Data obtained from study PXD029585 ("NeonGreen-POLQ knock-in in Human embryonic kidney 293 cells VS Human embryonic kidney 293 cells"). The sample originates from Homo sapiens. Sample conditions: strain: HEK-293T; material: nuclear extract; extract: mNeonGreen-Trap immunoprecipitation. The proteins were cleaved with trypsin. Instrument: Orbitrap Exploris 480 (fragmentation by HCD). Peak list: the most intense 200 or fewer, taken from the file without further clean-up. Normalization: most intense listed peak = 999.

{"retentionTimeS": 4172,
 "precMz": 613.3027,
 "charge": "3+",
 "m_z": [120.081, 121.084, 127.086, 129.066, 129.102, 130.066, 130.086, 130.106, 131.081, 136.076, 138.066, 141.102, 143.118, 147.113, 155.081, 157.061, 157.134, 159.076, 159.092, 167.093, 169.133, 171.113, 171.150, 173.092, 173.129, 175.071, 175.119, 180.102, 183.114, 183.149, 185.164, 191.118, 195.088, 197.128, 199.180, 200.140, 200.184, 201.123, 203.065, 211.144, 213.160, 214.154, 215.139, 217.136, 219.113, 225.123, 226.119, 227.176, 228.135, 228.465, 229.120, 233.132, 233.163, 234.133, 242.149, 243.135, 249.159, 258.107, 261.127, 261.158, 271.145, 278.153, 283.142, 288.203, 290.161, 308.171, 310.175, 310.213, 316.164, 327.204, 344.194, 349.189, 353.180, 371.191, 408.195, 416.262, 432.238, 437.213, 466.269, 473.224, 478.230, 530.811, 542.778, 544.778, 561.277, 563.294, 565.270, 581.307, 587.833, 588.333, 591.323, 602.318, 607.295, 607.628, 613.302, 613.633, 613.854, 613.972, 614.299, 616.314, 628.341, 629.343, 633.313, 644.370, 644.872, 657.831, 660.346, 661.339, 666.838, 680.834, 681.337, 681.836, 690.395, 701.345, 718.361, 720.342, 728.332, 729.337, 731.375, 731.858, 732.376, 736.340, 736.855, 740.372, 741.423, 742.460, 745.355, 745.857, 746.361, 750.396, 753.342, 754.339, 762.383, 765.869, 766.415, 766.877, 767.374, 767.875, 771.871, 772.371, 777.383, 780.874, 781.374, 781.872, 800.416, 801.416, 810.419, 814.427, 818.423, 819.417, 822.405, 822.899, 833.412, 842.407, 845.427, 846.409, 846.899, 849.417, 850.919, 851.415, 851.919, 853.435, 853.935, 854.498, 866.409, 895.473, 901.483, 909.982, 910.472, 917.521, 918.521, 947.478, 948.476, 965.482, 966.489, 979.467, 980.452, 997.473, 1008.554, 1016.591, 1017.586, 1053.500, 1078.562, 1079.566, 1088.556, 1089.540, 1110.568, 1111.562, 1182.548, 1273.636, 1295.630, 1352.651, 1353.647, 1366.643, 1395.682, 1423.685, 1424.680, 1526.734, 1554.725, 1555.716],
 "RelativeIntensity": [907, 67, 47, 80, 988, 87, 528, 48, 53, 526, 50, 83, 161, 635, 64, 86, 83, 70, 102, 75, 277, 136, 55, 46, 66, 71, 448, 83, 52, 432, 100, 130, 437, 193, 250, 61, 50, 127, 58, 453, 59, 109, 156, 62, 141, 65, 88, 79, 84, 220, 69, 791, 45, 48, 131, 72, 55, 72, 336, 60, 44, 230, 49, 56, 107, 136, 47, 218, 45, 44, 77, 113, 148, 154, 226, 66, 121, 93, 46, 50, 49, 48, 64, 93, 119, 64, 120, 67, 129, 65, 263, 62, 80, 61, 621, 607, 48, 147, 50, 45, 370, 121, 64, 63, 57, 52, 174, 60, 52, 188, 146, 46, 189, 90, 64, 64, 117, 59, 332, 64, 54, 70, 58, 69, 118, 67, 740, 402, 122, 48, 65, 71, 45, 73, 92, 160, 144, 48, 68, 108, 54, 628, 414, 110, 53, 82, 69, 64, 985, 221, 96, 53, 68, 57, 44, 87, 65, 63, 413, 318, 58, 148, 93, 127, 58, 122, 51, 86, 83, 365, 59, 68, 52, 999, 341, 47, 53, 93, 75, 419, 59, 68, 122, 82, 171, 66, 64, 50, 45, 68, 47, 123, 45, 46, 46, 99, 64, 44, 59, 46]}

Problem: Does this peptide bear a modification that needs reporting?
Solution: None.

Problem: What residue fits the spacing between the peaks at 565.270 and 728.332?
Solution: Observed 163.062, residue mass 163.063, matched to tyrosine (Y).

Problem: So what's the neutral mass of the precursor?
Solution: 1836.886 Da, where the mass equals 3 times (m/z − 1.00728).

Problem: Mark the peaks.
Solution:
147.11  y1
278.15  y2
349.19  y3
478.23  y4
754.34  y6
997.47  y8
1110.57  y9
1273.64  y10
701.35  y11^2+
765.87  y12^2+
822.41  y13^2+
850.92  y14^2+
195.09  b2
308.17  b3
437.21  b4
219.11  b4^2+
565.27  b5
283.14  b5^2+
728.33  b6
542.78  b9^2+
616.31  b10^2+
680.83  b11^2+
745.36  b12^2+
780.87  b13^2+
129.10  y1-H2O
130.09  y1-NH3
261.13  y2-NH3
736.34  y6-H2O
979.47  y8-H2O
980.45  y8-NH3
842.41  y14-NH3^2+
290.16  b3-H2O
771.87  b13-H2O^2+
772.37  b13-NH3^2+
167.09  a2
607.30  precursor-H2O^3+
613.30  precursor^3+
353.18  internal LEQ-H2O
371.19  internal LEQ
120.08  immonium F
136.08  immonium Y
121.08  immonium F isotope
130.11  y1-H2O isotope
607.63  precursor-H2O^3+ isotope
613.63  precursor^3+ isotope
613.97  precursor^3+ 2nd isotope
681.34  b11^2+ isotope
681.84  b11^2+ 2nd isotope
729.34  b6 isotope
745.86  b12^2+ isotope
746.36  b12^2+ 2nd isotope
781.37  b13^2+ isotope
781.87  b13^2+ 2nd isotope
851.42  y14^2+ isotope
851.92  y14^2+ 2nd isotope
1111.56  y9 isotope

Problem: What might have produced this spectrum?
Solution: HGLEQYLSRFEEAMK
Chance of being right: 0.99

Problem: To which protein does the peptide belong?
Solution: Guided entry of tail-anchored proteins factor CAMLG (CAMLG, P49069), residues 150 to 164.

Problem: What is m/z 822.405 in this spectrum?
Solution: The peak at m/z 822.405 is the ion y13^2+, which here means the last 13 residues (LEQYLSRFEEAMK), charge 2+.

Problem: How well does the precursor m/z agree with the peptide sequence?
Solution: Computed m/z 613.3016, giving +1.8 ppm error.

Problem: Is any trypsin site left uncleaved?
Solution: The number of missed sites is 1: after R9.